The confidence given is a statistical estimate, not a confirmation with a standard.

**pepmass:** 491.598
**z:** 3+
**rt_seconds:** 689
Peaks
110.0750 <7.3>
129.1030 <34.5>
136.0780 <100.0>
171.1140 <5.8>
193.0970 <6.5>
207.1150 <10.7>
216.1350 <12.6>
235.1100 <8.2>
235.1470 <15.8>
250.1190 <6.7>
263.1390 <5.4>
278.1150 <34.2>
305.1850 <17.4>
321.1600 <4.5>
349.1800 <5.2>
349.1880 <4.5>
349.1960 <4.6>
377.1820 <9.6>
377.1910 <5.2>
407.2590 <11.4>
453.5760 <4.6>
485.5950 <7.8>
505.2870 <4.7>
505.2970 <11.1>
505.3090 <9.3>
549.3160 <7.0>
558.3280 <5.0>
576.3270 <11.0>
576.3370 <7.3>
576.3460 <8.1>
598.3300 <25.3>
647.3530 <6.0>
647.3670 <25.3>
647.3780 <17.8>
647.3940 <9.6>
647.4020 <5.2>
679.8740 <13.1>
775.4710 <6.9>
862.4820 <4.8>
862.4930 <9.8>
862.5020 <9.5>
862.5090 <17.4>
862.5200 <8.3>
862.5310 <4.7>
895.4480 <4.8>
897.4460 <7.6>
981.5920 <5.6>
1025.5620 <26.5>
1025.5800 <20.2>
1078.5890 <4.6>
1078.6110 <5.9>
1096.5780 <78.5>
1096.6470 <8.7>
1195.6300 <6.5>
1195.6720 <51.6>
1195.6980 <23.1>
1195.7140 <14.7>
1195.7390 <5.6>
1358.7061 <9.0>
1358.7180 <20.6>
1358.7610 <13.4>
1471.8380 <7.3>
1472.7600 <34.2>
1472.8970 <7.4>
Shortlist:
1. GGYVAYSKAATVTGK, 0.99
Mods: none
Theoretical neutral mass: 1471.7671 Da
Matched intensity: 61%
Residues the ladder does not order: T11-V12, T13-K15
Fragment annotation: 129.1030 -> y1-18, 136.0780 -> immonium Y, 171.1140 -> internal VA, 207.1150 -> internal AY-28, 216.1350 -> internal SK, 235.1100 -> internal AY, 250.1190 -> a3, 263.1390 -> internal YV, 278.1150 -> b3, 305.1850 -> y3, 349.1880 -> a4, 377.1820 -> b4, 485.5950 -> p-18(3+), 505.2970 -> y5, 558.3280 -> y6-18, 576.3370 -> y6, 598.3300 -> y12(2+), 647.3670 -> y7, 679.8740 -> y13(2+), 775.4710 -> y8, 862.5020 -> y9, 897.4460 -> b9, 1025.5620 -> y10, 1078.5890 -> y11-18, 1096.5780 -> y11, 1195.6720 -> y12, 1358.7180 -> y13

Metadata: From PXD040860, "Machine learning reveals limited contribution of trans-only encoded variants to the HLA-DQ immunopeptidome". Sample: Homo sapiens. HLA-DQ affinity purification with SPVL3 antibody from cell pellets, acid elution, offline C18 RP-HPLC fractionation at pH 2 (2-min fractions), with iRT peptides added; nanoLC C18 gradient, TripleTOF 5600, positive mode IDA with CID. Sample details: run type: fraction series; strain: IHW09100; material: HLA-homozygous B lymphoblastoid cells; medium: RPMI with 15% fetal bovine serum and sodium pyruvate; extract: HLA-DQ-bound peptides (SPVL3 antibody affinity eluate); fraction: RP-HPLC fraction 17. A protease was not used on the sample before the peptides were measured. Spectrometer: TripleTOF 5600.